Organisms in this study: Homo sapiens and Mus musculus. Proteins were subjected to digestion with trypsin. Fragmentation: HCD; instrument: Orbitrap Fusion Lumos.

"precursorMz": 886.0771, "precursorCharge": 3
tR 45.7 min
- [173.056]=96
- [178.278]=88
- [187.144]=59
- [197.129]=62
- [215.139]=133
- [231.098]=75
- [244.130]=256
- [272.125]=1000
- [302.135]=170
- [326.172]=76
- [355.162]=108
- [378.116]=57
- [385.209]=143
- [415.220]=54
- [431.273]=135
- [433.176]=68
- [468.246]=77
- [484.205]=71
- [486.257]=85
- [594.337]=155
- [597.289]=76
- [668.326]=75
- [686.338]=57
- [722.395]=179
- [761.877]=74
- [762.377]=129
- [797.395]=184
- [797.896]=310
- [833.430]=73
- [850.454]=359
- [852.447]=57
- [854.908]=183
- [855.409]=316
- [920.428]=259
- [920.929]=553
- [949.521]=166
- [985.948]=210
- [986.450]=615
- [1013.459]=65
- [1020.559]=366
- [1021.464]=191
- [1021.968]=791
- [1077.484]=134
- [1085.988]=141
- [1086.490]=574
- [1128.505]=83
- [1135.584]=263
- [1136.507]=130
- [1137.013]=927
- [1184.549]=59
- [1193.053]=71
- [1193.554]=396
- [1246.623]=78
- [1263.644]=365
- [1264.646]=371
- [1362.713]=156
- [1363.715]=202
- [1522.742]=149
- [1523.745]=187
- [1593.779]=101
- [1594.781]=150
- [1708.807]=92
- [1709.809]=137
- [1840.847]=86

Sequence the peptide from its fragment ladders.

The precursor is at m/z 886.0771, its charge is 3+, and its neutral mass is 2655.209 Da.

y series read C-terminus first; origin at water plus a proton (19.018):
y? 431.273: +412.255 = unidentified residues
y? 594.337: +163.064 = Y
y? 722.395: +128.058 = Q
y? 850.454: +128.059 = Q
y? 949.521: +99.067 = V
y? 1020.559: +71.038 = A
y? 1135.584: +115.025 = D
y? 1263.644: +128.060 = Q
y? 1362.713: +99.069 = V
y? 1522.742: +160.029 = C(+57.02)
y? 1593.779: +71.037 = A
y? 1708.807: +115.028 = D
Subtract the last y ion from the whole peptide (MH+): 947.41 = unidentified residues

b series, reading in from the N-terminus, initial value a proton (1.007):
b2 173.056: +172.049 = a gap that could be D + G
b3 272.125: +99.069 = V
b4 385.209: +113.084 = L/I
b5 486.257: +101.048 = T
b7 686.338: +200.081 = a gap that could be A + E

Across the two ladders, b 686.338 to the complement of y 1708.807: 262.08 = a gap that could be D + F, or D + M(+15.99), or M + M

What the steps support is [gap 172.049]VLT[gap 200.081][gap 262.08]DAC(cam)VQDAVQQY[gap 412.255]; they leave the rest open. Any L could be I.

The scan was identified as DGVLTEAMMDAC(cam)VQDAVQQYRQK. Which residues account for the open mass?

DG accounts for the 172.049 gap (calc. 172.048).
EA accounts for the 200.081 gap (calc. 200.080).
MM accounts for the 262.08 gap (calc. 262.081).
RQK accounts for the 412.255 gap (calc. 412.255).
Peptide mass: 2655.209 Da (calculated).

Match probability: 99%
Peak identities: [(431.273, "y3"), (594.337, "y4"), (722.395, "y5"), (850.454, "y6"), (949.521, "y7"), (1020.559, "y8"), (1135.584, "y9"), (1263.644, "y10"), (1362.713, "y11"), (1522.742, "y12"), (761.877, "y12^2"), (1593.779, "y13"), (797.395, "y13^2"), (1708.807, "y14"), (854.908, "y14^2"), (920.428, "y15^2"), (985.948, "y16^2"), (1021.464, "y17^2"), (1085.988, "y18^2"), (1136.507, "y19^2"), (1193.053, "y20^2"), (173.056, "b2"), (272.125, "b3"), (385.209, "b4"), (486.257, "b5"), (686.338, "b7"), (833.430, "y6-17"), (1246.623, "y10-17"), (1077.484, "y18-17^2"), (1184.549, "y20-17^2"), (468.246, "b5-18"), (597.289, "b6-18"), (668.326, "b7-18"), (244.130, "a3"), (187.144, "int. LT-28"), (197.129, "int. LT-18"), (215.139, "int. LT"), (231.098, "int. TE"), (302.135, "int. TEA"), (378.116, "int. MMD"), (415.220, "int. LTEA"), (433.176, "int. TEAM"), (762.377, "y12^2+i"), (797.896, "y13^2+i"), (855.409, "y14^2+i"), (920.929, "y15^2+i"), (1264.646, "y10+i"), (1363.715, "y11+i"), (1523.745, "y12+i"), (1594.781, "y13+i"), (1709.809, "y14+i")]